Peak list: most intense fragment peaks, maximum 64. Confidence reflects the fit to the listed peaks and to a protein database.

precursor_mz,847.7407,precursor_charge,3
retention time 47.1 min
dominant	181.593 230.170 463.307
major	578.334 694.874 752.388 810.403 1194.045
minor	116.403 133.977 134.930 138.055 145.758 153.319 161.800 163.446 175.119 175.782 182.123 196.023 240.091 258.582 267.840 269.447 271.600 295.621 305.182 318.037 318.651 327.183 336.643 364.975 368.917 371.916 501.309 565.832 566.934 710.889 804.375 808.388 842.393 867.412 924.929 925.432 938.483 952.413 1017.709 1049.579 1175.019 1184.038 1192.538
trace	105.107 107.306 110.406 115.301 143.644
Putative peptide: (+229.16)-RK(+229.16)EEEEEDDDDDDSK(+229.16)
Probability: 0.99
Modified residues: a TMT 6/10/11-plex tag on the N-terminus, a TMT 6/10/11-plex tag on K2 and a TMT 6/10/11-plex tag on K15
Chemical formula: C94[13C]12H168N23[15N]3O45
Theoretical neutral mass: 2540.1970 Da
Precursor error: +1.3 ppm
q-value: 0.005
Measured neutral mass: 2540.200 Da
Order not shown by the fragments: R1-E4, S14-K15
Matched peaks: [(230.170, "cleaved tag"), (463.307, "y2"), (501.309, "b4 2+"), (565.832, "b5 2+"), (578.334, "y3"), (694.874, "b7 2+"), (752.388, "b8 2+"), (808.388, "y5"), (867.412, "b10 2+"), (924.929, "b11 2+"), (925.432, "b11 2+ 13C")]

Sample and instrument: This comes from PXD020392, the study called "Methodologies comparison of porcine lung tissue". The sample was taken from Sus scrofa domesticus. The sample: material: lung tissue; tmt mix: control and hydrogen sulfide inhalation lung samples; fraction: fraction 4. The peptides come from proteins digested with trypsin. Recorded with HCD fragmentation (instrument: Orbitrap Fusion Lumos).